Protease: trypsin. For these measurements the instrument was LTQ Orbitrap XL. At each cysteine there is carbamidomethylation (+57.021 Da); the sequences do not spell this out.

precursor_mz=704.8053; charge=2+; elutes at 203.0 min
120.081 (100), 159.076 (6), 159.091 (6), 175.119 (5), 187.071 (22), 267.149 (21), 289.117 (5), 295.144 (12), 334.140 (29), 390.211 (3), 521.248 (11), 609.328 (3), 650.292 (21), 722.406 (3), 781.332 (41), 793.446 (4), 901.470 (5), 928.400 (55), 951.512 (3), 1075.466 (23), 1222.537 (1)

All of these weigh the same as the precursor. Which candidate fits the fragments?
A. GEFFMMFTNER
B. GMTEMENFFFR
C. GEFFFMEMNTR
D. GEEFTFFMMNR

It's C: GEFFFMEMNTR. b and y ions matched in the spectrum: 6 for A, 1 for B, 10 for C and 3 for D.

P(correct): 99%
Peak assignments: {"immonium F": 120.08, "a2": 159.08, "y1": 175.12, "b2": 187.07, "FF-CO internal": 267.15, "FF internal": 295.14, "b3": 334.14, "y3": 390.21, "y4": 521.25, "y5": 650.29, "y6": 781.33, "y7": 928.40, "y8": 1075.47, "y9": 1222.54}
Likely co-fragmented peptide: WFRVPSQFDGTALSFEVK, 3+, precursor 705.36. Ions: y6 722.41, y7 793.45, b7 901.47, y9 951.51